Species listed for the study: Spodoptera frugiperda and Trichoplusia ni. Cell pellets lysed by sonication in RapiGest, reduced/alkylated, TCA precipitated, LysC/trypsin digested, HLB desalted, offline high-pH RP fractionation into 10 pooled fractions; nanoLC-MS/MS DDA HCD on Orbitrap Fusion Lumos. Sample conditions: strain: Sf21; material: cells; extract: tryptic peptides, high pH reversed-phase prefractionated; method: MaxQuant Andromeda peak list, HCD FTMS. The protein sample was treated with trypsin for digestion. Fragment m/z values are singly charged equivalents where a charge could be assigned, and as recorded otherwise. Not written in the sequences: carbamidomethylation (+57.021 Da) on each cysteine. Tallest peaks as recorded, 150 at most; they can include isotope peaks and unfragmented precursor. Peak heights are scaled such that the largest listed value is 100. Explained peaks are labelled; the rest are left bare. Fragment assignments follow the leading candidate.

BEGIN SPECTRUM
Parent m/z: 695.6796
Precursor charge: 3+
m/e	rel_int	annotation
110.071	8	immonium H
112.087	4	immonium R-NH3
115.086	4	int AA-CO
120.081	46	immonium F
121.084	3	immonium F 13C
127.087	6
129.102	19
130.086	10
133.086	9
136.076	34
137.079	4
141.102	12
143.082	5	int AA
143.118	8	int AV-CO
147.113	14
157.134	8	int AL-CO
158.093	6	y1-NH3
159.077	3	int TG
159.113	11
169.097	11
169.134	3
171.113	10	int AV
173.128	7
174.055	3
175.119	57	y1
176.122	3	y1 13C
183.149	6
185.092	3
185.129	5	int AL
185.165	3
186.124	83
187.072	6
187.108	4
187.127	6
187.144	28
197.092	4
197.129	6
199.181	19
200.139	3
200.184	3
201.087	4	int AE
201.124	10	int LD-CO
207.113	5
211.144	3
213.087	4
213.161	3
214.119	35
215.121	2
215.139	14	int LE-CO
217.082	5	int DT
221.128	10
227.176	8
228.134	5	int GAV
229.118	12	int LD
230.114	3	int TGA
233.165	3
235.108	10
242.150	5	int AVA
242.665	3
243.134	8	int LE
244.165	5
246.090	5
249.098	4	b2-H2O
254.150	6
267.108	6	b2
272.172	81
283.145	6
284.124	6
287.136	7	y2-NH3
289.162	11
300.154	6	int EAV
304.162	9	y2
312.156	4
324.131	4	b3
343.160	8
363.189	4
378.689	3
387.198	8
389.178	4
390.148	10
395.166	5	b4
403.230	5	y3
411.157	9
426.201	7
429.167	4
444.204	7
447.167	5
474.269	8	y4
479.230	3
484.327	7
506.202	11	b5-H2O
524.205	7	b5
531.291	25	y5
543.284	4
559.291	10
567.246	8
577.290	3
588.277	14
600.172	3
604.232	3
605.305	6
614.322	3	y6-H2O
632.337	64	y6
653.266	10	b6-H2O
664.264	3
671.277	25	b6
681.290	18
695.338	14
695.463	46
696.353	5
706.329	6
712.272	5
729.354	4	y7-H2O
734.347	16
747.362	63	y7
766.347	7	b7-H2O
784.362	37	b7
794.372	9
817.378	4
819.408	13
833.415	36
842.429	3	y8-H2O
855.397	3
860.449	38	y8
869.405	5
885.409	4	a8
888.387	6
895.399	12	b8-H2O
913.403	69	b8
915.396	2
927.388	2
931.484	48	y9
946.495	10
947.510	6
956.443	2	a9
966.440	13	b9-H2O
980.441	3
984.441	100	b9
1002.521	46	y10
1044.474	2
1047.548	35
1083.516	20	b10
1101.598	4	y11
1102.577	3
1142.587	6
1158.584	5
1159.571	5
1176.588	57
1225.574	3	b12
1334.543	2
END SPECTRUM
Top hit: EHGAEFLEAVAALDTGAVER
Match confidence: 0.99
Molecular formula: C90H141N25O32
Theoretical neutral mass: 2084.0174 Da
Share of listed intensity explained: 48%
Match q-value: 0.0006
Order not fixed by the main ion series: E1-H2